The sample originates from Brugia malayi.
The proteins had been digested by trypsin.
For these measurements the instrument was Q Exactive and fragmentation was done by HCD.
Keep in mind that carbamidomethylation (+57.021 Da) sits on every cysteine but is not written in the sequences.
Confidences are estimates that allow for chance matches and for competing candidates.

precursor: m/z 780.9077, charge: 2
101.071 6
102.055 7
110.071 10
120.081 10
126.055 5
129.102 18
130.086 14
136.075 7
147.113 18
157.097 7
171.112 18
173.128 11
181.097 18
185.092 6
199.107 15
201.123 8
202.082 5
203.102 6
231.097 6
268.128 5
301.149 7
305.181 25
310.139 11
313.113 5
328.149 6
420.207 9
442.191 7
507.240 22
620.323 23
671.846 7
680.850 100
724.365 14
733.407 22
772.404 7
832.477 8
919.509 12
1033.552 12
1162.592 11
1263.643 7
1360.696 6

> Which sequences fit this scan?
ISPTENSVILSDGTK
Match confidence: high, 99%

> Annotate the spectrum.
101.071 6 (?)
102.055 7 (imm E)
110.071 10 (?)
120.081 10 (?)
126.055 5 (?)
129.102 18 (y1-18)
130.086 14 (y1-17)
136.075 7 (?)
147.113 18 (y1)
157.097 7 (SP-28 internal)
171.112 18 (PT-28 internal)
173.128 11 (a2)
181.097 18 (PT-18 internal)
185.092 6 (SP internal)
199.107 15 (PT internal)
201.123 8 (b2)
202.082 5 (NS internal)
203.102 6 (TE-28 internal)
231.097 6 (TE internal)
268.128 5 (?)
301.149 7 (NSV internal)
305.181 25 (y3)
310.139 11 (PTE-18 internal)
313.113 5 (?)
328.149 6 (PTE internal)
420.207 9 (y4)
442.191 7 (PTEN internal)
507.240 22 (y5)
620.323 23 (y6)
671.846 7 (y13-18^2)
680.850 100 (y13^2)
724.365 14 (y14^2)
733.407 22 (y7)
772.404 7 (?)
832.477 8 (y8)
919.509 12 (y9)
1033.552 12 (y10)
1162.592 11 (y11)
1263.643 7 (y12)
1360.696 6 (y13)